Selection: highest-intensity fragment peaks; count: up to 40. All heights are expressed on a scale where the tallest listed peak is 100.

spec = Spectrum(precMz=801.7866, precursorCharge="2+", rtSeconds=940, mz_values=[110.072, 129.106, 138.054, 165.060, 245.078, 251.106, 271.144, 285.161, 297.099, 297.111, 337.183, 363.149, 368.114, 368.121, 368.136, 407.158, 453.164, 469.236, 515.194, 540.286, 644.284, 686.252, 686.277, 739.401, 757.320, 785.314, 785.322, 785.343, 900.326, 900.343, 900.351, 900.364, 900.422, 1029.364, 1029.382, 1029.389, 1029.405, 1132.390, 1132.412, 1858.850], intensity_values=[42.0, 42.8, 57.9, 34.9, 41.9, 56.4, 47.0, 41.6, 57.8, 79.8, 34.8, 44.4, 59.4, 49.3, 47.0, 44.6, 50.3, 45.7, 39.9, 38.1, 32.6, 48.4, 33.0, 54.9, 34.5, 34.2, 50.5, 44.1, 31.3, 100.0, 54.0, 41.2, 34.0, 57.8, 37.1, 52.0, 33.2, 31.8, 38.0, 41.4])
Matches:
1. DDHFGNVDECSSDY: confident, 99%
Modified residues: none | Chemical formula: C65H87N17O29S | Theoretical neutral mass: 1601.5576 Da | Intensity explained: 27% | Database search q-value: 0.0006 | Precursor neutral mass: 1601.559 Da
Fragment matches: [(297.111, "y2 +DY"), (368.121, "b3 +DDH"), (515.194, "b4 +F"), (686.252, "b6 +GN"), (785.322, "b7 +V"), (900.351, "b8 +D"), (1029.389, "b9 +E"), (1132.390, "b10 +C"), (453.164, "y4-18"), (110.072, "immonium H")]

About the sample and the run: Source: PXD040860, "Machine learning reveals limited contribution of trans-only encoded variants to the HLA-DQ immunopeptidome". Sample origin: Homo sapiens. The sample: run type: fraction series; strain: IHW09090; material: HLA-homozygous B lymphoblastoid cells; medium: RPMI with 15% fetal bovine serum and sodium pyruvate; extract: HLA-DQ-bound peptides (SPVL3 antibody affinity eluate); fraction: RP-HPLC fraction 19. Undigested sample; no protease applied. Instrument of acquisition: TripleTOF 5600.